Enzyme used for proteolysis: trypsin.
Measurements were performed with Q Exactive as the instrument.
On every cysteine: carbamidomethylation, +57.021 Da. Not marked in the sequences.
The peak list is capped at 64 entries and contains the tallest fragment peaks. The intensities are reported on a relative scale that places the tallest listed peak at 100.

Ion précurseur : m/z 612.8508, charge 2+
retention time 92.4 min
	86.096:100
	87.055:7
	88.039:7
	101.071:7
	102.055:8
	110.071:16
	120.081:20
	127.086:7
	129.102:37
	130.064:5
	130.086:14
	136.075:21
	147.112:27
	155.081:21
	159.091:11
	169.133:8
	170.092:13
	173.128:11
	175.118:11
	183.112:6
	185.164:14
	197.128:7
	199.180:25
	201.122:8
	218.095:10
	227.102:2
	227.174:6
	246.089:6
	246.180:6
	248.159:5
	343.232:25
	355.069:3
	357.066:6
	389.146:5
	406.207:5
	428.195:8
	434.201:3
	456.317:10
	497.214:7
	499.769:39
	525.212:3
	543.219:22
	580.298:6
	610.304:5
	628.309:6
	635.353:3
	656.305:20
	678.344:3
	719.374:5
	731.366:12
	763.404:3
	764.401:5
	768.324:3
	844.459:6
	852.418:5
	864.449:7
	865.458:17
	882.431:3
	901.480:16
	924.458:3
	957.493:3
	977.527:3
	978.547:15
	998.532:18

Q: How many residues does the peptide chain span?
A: It has 11 residues.

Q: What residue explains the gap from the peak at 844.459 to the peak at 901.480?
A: It works out to 57.021, which fits glycine (G) (residue mass 57.021).

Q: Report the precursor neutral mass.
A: Neutral mass = 2 × (m/z − 1.00728) = 1223.687 Da.

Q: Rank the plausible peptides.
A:
- LIPGICDIPVK, 90%

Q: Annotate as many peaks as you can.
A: 86.096 is imm. L/I; 88.039 is imm. D; 127.086 is internal PG-CO; 129.102 is y1-H2O; 130.086 is y1-NH3; 147.112 is y1; 155.081 is internal PG; 169.133 is internal PV-CO; 197.128 is internal PV; 199.180 is a2; 227.174 is b2; 246.180 is y2; 343.232 is y3; 389.146 is internal ICD; 428.195 is internal PGIC; 456.317 is y4; 499.769 is y9²⁺; 543.219 is internal PGICD; 656.305 is internal PGICDI; 731.366 is y6; 844.459 is y7; 901.480 is y8; 998.532 is y9